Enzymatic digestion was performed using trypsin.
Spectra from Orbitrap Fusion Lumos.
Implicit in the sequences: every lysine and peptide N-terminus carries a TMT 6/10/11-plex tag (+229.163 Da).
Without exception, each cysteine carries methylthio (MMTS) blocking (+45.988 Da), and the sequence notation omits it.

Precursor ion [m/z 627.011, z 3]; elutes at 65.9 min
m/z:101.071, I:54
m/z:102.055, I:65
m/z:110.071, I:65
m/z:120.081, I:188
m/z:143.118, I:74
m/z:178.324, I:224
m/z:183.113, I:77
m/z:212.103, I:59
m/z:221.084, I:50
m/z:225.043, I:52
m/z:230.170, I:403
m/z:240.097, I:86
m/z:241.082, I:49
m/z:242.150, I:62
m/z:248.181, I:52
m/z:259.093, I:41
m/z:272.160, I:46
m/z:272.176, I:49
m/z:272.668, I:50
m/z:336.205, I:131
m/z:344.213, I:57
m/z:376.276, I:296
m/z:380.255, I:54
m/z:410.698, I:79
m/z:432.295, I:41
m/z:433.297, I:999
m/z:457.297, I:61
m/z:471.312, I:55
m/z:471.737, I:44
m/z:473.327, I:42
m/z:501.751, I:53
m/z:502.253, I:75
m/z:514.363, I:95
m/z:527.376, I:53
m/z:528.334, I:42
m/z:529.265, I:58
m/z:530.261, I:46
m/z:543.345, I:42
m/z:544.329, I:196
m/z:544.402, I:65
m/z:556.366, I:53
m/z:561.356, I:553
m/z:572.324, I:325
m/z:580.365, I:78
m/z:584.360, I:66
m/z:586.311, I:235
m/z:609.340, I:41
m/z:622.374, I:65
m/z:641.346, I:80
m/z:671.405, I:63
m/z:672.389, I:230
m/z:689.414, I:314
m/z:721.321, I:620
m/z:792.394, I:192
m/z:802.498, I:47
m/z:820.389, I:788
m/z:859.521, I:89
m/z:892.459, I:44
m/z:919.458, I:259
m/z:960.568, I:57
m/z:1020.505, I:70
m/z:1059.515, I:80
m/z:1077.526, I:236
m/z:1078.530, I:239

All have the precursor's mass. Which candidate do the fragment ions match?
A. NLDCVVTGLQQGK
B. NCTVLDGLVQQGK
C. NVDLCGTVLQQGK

A (NLDCVVTGLQQGK). Matched b and y ions per candidate: 15 for A, 5 for B and 9 for C.

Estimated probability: 99%
Ions assigned: 433.297 y2; 820.389 b5; 721.321 b4; 561.356 y3; 230.170 tag ion; 572.324 b3; 689.414 y4; 376.276 y1; 919.458 b6; 1078.530 b8 iso1; 1077.526 b8; 672.389 y4-17; 544.329 a3; 792.394 a5; 859.521 y6; 1059.515 b8-18; 1020.505 b7; 671.405 y4-18; 242.150 LQ internal; 457.297 b2; 344.213 b1; 960.568 y7; 101.071 imm. Q; 272.668 y3-17^2; 802.498 y5; 272.160 TGL internal; 543.345 y3-18